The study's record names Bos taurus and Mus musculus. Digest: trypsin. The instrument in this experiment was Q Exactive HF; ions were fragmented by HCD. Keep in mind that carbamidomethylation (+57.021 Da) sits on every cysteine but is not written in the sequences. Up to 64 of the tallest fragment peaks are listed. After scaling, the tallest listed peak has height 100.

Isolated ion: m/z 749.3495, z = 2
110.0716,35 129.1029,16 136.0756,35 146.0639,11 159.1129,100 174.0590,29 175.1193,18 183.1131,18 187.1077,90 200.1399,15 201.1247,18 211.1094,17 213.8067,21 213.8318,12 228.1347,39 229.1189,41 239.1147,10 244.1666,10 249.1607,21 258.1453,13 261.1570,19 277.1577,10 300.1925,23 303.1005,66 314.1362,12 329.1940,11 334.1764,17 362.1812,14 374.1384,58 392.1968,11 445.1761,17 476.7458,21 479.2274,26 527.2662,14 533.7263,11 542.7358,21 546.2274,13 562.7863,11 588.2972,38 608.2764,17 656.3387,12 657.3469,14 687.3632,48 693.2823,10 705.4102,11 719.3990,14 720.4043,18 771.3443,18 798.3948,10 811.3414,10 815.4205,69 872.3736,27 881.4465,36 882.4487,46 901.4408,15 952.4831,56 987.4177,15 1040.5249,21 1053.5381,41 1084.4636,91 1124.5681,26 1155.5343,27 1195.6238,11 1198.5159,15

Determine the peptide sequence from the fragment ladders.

For the precursor at m/z 749.3495 in charge state 2+, the neutral mass is 1496.684 Da.

From the C-terminus, the y series, with water plus one proton (19.018) as its origin:
y2 261.1570: +242.1392 = a gap consistent with E + L/I, or K + N
y3 392.1968: +131.0398 = M
y4 479.2274: +87.0306 = S
y5 608.2764: +129.0490 = E
y6 771.3443: +163.0679 = Y
y7 872.3736: +101.0293 = T
y8 987.4177: +115.0441 = D
y9 1084.4636: +97.0459 = P
y10 1198.5159: +114.0523 = N
From: last y ion; to: whole peptide (MH+); difference: 299.18 = a gap consistent with L/I + W

b ladder, read from the N-terminal end, beginning with a proton (1.007):
b2 187.1077: +186.1004 = a gap consistent with S + V
b3 300.1925: +113.0848 = L/I

Sequence with mass gaps: <186.1004>LNPDTYESM<242.1392>. Read L as L or I.

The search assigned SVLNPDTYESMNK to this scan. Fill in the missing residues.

186.1004: SV, 186.100 by calculation
242.1392: NK, 242.138 by calculation
Whole peptide: calculated 1496.682 Da, measured 1496.684.

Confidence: secure, 99%
Interpreted peaks: 129.1029 y_1-H2O | 136.0756 Imm-Y | 159.1129 a_2 | 187.1077 b_2 | 261.1570 y_2 | 300.1925 b_3 | 314.1362 PDT internal | 392.1968 y_3 | 479.2274 y_4 | 533.7263 y_9-H2O 2+ | 542.7358 y_9 2+ | 608.2764 y_5 | 771.3443 y_6 | 872.3736 y_7 | 987.4177 y_8 | 1084.4636 y_9 | 1198.5159 y_10